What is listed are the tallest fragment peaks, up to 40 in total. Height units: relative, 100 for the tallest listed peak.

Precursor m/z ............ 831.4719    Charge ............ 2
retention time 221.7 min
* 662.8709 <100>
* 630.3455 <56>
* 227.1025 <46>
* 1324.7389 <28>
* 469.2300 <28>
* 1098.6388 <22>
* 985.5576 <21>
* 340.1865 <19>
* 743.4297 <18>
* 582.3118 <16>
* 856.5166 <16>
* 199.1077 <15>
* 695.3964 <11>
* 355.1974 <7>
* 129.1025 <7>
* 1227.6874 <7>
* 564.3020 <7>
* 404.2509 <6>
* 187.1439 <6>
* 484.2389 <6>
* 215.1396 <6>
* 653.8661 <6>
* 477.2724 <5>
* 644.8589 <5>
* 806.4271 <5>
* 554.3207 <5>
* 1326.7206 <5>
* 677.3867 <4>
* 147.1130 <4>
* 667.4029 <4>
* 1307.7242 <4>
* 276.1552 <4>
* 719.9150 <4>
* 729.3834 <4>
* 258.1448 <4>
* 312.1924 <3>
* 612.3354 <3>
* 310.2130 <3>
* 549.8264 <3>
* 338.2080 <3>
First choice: (pyro)-QLIPELELLPEKEK - 99%
PTMs: cyclisation to pyroglutamate on the N-terminus | Elemental formula: C77H128N16O24 | Monoisotopic mass: 1660.9287 Da | Precursor error: +0.3 ppm | Share of listed intensity explained: 90% | Backbone bonds with an ion: 10 of 13 | Species: Homo sapiens | Observed mass: 1660.929 Da | Stretches of unproven order: Q1-I3, P10-E11
Explained peaks:
- 147.1130: y1 +K
- 276.1552: y2 +E
- 404.2509: y3 +K
- 630.3455: y5 +PE
- 743.4297: y6 +L
- 856.5166: y7 +L
- 985.5576: y8 +E
- 1098.6388: y9 +L
- 549.8264: y9^2+
- 1227.6874: y10 +E
- 1324.7389: y11 +P
- 662.8709: y11^2+
- 338.2080: b3 +(pyro)-QLI
- 564.3020: b5 +PE
- 677.3867: b6 +L
- 806.4271: b7 +E
- 129.1025: y1-H2O
- 258.1448: y2-H2O
- 612.3354: y5-H2O
- 653.8661: y11-H2O^2+
- 310.2130: a3
- 199.1077: int. PE-CO
- 227.1025: int. PE
- 340.1865: int. IPE
- 355.1974: int. PEK
- 469.2300: int. PELE
- 484.2389: int. PEKE
- 582.3118: int. PELEL
- 695.3964: int. PELELL

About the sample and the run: Sample origin: Homo sapiens. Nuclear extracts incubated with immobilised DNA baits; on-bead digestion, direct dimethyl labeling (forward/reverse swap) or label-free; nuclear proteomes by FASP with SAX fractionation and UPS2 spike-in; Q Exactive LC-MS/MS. Sample details: material: peripheral blood mononuclear cell nuclear extract; treatment: none (nuclear proteome); extract: nuclear extract, FASP digest; method: label-free, SAX fractionation; fraction: SAX pH 5. The technique used to fragment the peptides was HCD.